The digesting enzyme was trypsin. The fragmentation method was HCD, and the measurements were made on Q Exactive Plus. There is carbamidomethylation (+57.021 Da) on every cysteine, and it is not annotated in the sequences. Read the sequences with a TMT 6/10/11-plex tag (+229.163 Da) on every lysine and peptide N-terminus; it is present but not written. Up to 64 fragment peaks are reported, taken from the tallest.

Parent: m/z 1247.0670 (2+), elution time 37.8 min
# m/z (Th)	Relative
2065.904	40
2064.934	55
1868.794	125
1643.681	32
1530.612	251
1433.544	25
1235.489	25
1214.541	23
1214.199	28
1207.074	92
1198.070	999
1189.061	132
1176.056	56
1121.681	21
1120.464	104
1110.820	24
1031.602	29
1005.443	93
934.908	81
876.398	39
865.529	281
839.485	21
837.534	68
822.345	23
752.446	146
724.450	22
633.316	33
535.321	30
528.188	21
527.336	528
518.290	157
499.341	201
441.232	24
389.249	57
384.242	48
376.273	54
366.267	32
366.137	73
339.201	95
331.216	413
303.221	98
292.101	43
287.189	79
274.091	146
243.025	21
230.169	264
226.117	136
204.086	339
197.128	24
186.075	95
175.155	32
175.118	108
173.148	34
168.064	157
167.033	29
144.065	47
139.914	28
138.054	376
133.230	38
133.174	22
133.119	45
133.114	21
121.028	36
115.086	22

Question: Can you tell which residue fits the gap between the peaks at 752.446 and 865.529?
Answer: With a residue mass of 113.084, leucine or isoleucine (L/I) matches the gap of 113.083.

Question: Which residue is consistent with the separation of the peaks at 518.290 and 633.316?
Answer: The match is aspartate (D): gap 115.026, residue mass 115.027.

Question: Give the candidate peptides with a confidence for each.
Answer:
#1 TPVPQLPS(ph)EDDENEDETLR (99%)

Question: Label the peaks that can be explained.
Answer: y1 = 175.118; int. PV = 197.128; int. PQ = 226.117; tag ion = 230.169; a1 = 303.221; b1 = 331.216; int. PQL = 339.201; y3 = 389.249; a3 = 499.341; y4 = 518.290; b3 = 527.336; int. PVPQL = 535.321; y5 = 633.316; a5 = 724.450; b5 = 752.446; y14-H3PO4^2 = 822.345; a6 = 837.534; b6 = 865.529; y7 = 876.398; y16-H3PO4^2 = 934.908; y8 = 1005.443; b8-H3PO4 = 1031.602; y9 = 1120.464; precursor-H3PO4^2 = 1198.070; y10 = 1235.489; y13-H3PO4 = 1530.612; y14-H3PO4 = 1643.681; y16-H3PO4 = 1868.794; y18-H3PO4 = 2064.934

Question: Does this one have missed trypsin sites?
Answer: No.

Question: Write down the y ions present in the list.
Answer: y1, y3, y4, y5, y7, y8, y9 and y10.

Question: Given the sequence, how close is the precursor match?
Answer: The calculated m/z comes out at 1247.0652, for an error of +1.4 ppm.